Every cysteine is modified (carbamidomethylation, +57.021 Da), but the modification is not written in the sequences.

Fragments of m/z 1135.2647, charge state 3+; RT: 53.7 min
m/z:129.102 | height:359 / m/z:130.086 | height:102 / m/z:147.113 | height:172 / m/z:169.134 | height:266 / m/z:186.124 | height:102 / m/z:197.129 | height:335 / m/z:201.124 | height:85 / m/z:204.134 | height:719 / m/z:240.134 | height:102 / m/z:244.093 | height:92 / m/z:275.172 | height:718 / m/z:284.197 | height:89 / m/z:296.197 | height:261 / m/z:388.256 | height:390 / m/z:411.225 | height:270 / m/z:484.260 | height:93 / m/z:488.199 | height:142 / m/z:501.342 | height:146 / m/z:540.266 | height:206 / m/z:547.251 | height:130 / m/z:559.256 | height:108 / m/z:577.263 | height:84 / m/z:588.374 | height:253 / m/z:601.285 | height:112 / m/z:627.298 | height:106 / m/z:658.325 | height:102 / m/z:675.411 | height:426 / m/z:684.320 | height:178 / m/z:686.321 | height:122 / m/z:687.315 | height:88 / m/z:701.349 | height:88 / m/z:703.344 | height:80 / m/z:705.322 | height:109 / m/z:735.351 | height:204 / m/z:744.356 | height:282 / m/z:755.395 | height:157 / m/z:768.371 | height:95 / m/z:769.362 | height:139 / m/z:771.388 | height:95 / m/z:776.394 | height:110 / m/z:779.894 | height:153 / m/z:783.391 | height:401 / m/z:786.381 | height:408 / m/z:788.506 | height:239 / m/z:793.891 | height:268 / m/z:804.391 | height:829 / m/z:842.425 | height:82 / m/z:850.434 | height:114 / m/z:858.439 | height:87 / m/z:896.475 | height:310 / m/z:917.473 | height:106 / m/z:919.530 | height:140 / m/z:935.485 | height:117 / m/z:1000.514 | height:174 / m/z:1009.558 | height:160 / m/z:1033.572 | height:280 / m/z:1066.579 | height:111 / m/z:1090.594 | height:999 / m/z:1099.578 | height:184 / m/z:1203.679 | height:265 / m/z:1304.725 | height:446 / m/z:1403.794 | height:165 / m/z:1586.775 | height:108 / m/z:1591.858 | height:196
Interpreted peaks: 147.113 -> y1; 204.134 -> y2; 275.172 -> y3; 388.256 -> y4; 501.342 -> y5; 588.374 -> y6; 675.411 -> y7; 919.530 -> y9; 1033.572 -> y10; 1090.594 -> y11; 1203.679 -> y12; 1304.725 -> y13; 1403.794 -> y14; 1591.858 -> y16; 577.263 -> b5; 705.322 -> b6; 804.391 -> b7; 1000.514 -> b9; 1099.578 -> b10; 744.356 -> b14(2+); 1586.775 -> b15; 793.891 -> b15(2+); 850.434 -> b16(2+); 935.485 -> b18(2+); 129.102 -> y1-H2O; 130.086 -> y1-NH3; 186.124 -> y2-H2O; 240.134 -> b2-H2O; 559.256 -> b5-H2O; 687.315 -> b6-H2O; 786.381 -> b7-H2O; 735.351 -> b14-H2O(2+); 776.394 -> a7; 169.134 -> int(VP-CO); 197.129 -> int(VP); 201.124 -> int(VT); 244.093 -> int(DQ); 284.197 -> int(ILG); 296.197 -> int(VPV); 411.225 -> int(PVVD); 540.266 -> int(PVVDE); 627.298 -> int(PVVDES)
Match: EKGFDQVPVVDESGVILGMVTLGNMLSSLLAGK - confident
PTMs: none
Formula: C150H251N37O48S2
Calculated mass: 3402.7779 Da
Mass error: -1.6 ppm
Cleavages seen: 23 of 32
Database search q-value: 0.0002
From protein: Cystathionine beta-synthase (CBS, A0A8V0Y6C9)
Protein positions: 467-499
Protein's organism: Gallus gallus
Observed mass: 3402.772 Da
Order not fixed by the main ion series: E1-D5, P8-V9, D11-G14, M25-L26

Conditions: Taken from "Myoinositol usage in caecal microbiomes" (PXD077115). The origin of the sample is Gallus gallus. Recorded for this sample: material: enrichment culture cell pellet from caecal digesta; treatment: 13C-labelled myo-inositol, 1 mM; dose: 1 mM; time: 8 hour incubation; medium: anaerobic minimal medium, 39 °C. Proteins were subjected to digestion with trypsin. MS2 spectra: HCD, acquired on Q Exactive HF.